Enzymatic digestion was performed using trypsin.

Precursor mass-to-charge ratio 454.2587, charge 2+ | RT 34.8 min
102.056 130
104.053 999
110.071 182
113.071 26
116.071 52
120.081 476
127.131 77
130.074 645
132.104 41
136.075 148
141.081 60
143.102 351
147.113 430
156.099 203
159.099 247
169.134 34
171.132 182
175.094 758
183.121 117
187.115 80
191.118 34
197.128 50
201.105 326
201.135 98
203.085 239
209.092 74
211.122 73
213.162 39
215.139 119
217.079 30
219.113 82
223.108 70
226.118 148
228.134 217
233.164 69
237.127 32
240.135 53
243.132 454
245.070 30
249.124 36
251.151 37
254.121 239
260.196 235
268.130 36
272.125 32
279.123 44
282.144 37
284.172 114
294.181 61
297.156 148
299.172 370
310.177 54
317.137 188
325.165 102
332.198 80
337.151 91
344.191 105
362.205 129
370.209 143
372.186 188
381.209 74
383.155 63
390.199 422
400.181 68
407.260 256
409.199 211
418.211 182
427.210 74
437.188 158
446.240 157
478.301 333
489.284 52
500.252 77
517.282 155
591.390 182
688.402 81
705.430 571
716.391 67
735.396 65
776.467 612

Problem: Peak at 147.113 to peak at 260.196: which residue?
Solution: The peaks are 113.083 apart, matching leucine or isoleucine (L/I) with residue mass 113.084.

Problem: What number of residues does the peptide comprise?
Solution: The peptide has 8 residues.

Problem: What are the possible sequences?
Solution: MANIAFIK (prob. 99%)

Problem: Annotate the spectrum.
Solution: imm. M at 104.053 | imm. F at 120.081 | y1 at 147.113 | b2 at 203.085 | y2 at 260.196 | int(ANI) at 299.172 | int(IAF) at 332.198 | int(ANIA) at 370.209 | y3 at 407.260 | int(NIAF) at 446.240 | y4 at 478.301 | y5 at 591.390 | y6-NH3 at 688.402 | y6 at 705.430 | y7 at 776.467

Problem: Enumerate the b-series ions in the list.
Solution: b2.

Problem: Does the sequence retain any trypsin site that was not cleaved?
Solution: Missed cleavages: none.